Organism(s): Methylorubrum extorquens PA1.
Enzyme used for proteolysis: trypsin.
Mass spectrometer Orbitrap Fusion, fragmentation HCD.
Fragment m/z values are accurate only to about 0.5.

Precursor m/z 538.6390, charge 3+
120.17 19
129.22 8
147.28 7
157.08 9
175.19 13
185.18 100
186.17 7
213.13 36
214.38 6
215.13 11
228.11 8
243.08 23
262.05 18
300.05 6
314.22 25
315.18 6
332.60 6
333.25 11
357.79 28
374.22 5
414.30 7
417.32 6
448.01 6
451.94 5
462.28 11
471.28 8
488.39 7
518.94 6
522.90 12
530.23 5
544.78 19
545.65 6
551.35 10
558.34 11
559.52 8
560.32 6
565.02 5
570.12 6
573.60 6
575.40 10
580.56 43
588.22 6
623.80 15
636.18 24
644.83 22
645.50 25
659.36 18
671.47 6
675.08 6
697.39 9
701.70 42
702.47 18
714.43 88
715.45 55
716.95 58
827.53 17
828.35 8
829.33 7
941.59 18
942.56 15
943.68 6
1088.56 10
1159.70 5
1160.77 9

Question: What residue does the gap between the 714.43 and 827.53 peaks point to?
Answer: Gap of 113.10 observed, consistent with residue mass 113.08 for leucine or isoleucine (L/I).

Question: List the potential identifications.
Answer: LVIEAFNLPENAKR [high, 99%]

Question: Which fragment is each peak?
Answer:
120.17  Imm-F
157.08  y1-H2O
175.19  y1
185.18  a2
213.13  b2
357.79  y6^2 or y9-H2O^3
374.22  y3
414.30  y7^2
488.39  y4
544.78  y9^2
580.56  y10^2
644.83  y11^2
697.39  y6-NH3
701.70  y12^2
714.43  y6
827.53  y7
828.35  y7 13C
941.59  y8
1088.56  y9
1159.70  y10

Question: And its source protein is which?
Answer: CoA ester lyase (BK022_19255, A0A1S1P2F1), residues 248 to 261.

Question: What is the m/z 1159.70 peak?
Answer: Peak at m/z 1159.70, assigned y10: the last 10 residues (AFNLPENAKR), charge 1+.

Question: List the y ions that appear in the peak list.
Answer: y1, y3, y4, y6, y7, y8, y9, y10, y11 and y12.

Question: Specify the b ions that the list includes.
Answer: b2.